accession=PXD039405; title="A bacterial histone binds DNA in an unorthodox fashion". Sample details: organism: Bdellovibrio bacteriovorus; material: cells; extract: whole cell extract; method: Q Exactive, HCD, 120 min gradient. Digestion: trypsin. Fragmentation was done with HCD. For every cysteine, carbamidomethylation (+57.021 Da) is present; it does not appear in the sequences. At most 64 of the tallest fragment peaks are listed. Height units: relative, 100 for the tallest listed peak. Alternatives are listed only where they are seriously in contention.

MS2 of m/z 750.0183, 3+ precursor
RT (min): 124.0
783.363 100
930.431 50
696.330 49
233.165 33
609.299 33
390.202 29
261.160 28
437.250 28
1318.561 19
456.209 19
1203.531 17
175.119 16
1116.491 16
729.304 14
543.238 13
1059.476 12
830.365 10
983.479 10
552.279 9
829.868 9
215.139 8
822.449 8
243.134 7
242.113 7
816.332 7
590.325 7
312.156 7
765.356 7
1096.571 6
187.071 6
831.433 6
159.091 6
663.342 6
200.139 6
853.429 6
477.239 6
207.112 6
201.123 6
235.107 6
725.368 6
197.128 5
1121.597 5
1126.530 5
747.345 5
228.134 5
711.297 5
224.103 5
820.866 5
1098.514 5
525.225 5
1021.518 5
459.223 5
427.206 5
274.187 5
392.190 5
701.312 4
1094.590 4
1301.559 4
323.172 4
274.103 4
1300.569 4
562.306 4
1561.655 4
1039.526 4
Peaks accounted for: y1 175.119, y2 274.187, y3 437.250, y4 552.279, y5 609.299, y6 696.330, y7 783.363, y7^2+ 392.190, y8 930.431, y9 1059.476, y10 1116.491, y11 1203.531, y12 1318.561, y16^2+ 829.868, b2 261.160, b3 390.202, b5 590.325, b8 831.433, y7-H2O 765.356, y16-H2O^2+ 820.866, a2 233.165, int. GE 187.071, int. IS 201.123, int. FS-CO 207.112, int. LE-CO 215.139, int. SPG-H2O 224.103, int. FS 235.107, int. SPG 242.113, int. LE 243.134, int. SGE 274.103, int. PGSVD 456.209, int. PGSVDS 543.238, y16^2+ iso1 830.365
Candidate sequences:
* FLEISPGSVDSGEFSSGDYVR [0.98]
Mods: none
Molecular formula: C99H146N24O36
Bonds covered: 16 of 20
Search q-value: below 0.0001
Protein: Organic solvent ABC transporter substrate-binding protein (B9G79_00645, A0A1Z3N3Y3)
Observed mass: 2247.033 Da
Stretches of unproven order: F1-L2, I4-S5, P6-S8